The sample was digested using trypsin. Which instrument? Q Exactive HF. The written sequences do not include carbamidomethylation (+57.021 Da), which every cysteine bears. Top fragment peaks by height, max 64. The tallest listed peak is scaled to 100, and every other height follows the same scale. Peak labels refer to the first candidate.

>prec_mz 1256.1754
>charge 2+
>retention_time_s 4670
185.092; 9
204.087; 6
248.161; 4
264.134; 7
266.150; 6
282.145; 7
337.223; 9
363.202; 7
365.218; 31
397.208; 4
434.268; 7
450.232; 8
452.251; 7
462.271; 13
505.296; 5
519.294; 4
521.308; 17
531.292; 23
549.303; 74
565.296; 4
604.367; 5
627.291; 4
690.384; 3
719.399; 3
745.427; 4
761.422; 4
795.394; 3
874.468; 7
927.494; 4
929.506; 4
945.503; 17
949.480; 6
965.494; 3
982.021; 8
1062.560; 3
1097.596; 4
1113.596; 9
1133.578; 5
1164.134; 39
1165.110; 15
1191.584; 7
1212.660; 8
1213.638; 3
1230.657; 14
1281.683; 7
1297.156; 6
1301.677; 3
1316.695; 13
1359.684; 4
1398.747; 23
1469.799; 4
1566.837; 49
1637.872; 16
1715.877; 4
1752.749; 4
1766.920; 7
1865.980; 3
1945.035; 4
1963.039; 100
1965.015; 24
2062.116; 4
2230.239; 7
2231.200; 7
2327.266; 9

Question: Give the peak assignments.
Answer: y20 at 1963.039 | b6 at 549.303 | y16 at 1566.837 | y24(2+) at 1164.134 | PPAV internal at 365.218 | b6-18 at 531.292 | y14 at 1398.747 | b10 at 945.503 | a6 at 521.308 | y17 at 1637.872 | y12 at 1230.657 | PPPAV internal at 462.271 | b12 at 1113.596 | y24 at 2327.266 | b2 at 185.092 | y20(2+) at 982.021 | b5 at 450.232 | y25(2+) at 1212.660 | PPPA internal at 363.202 | b14 at 1281.683 | b3-18 at 264.134 | b3 at 282.145 | b9 at 874.468 | y18 at 1766.920 | y9 at 949.480 | PPA internal at 266.150 | y6 at 604.367 | y5 at 505.296 | y21 at 2062.116 | PVEA internal at 397.208 | b8 at 745.427 | b10-18 at 927.494 | y2 at 248.161 | PVEAPA internal at 565.296 | y15 at 1469.799 | y20-18 at 1945.035 | y19 at 1865.980 | y10 at 1062.560 | y7 at 719.399 | y12-17 at 1213.638

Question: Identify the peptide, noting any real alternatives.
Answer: SPPPAVPVEAPAPAPAITEDVASVTK
Confidence: 0.99

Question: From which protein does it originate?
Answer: Uncharacterized protein (100119412, A0A7M7G403), residues 675 to 700.

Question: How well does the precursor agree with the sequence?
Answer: The calculated value is m/z 1256.1707, and the resulting error is +3.8 ppm.

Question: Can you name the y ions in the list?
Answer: y2, y5, y6, y7, y9, y10, y12, y14, y15, y16, y17, y18, y19, y20, y21, y24 and y25.

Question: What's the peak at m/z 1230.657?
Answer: At m/z 1230.657 the ion is y12, which denotes the last 12 residues (PAITEDVASVTK), charge 1+.